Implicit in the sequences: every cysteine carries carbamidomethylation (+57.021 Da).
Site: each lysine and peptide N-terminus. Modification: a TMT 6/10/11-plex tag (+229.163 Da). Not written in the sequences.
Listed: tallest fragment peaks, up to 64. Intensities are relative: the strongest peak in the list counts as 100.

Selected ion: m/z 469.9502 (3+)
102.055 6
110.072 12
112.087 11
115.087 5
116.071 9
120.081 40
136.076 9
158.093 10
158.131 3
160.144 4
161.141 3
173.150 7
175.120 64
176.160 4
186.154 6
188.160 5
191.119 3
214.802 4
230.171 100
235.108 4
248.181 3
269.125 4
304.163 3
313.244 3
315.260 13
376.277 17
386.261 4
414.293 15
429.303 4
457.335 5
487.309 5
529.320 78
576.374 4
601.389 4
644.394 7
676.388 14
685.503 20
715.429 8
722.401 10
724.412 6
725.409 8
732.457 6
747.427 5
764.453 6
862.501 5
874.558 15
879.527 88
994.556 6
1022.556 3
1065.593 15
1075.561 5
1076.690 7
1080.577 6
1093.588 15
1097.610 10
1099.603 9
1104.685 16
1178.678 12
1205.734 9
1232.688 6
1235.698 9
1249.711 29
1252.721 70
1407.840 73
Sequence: LADFAKER, very strong, 99%
Modified residues: only the fixed ones
Chemical formula: C58[13C]8H108N14[15N]2O17
Calculated mass: 1406.8287 Da
Mass error: +0.0 ppm
Explained intensity: 62%
Bond coverage: 7 of 7
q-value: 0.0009
Precursor neutral mass: 1406.829 Da
Residues the ladder does not order: none
Ion assignments: 175.120 [y1], 304.163 [y2], 732.457 [y4], 879.527 [y5], 994.556 [y6], 1065.593 [y7], 414.293 [b2], 529.320 [b3], 676.388 [b4], 747.427 [b5], 1104.685 [b6], 158.093 [y1-NH3], 644.394 [y3-NH3], 715.429 [y4-NH3], 862.501 [y5-NH3], 315.260 [a1], 1076.690 [a6], 1407.840 [p], 429.303 [internal AK], 487.309 [internal KE], 576.374 [internal FAK], 102.055 [imm(E)], 112.087 [imm(R-NH3)], 120.081 [imm(F)], 230.171 [whole tag]

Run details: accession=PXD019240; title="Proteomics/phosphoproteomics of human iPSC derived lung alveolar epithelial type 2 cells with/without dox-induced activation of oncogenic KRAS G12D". Material from Homo sapiens was analysed. Protease: trypsin. Mass spectrometer used: Q Exactive HF-X. Processing: isotope clusters collapsed and converted to charge 1; other peaks left as measured.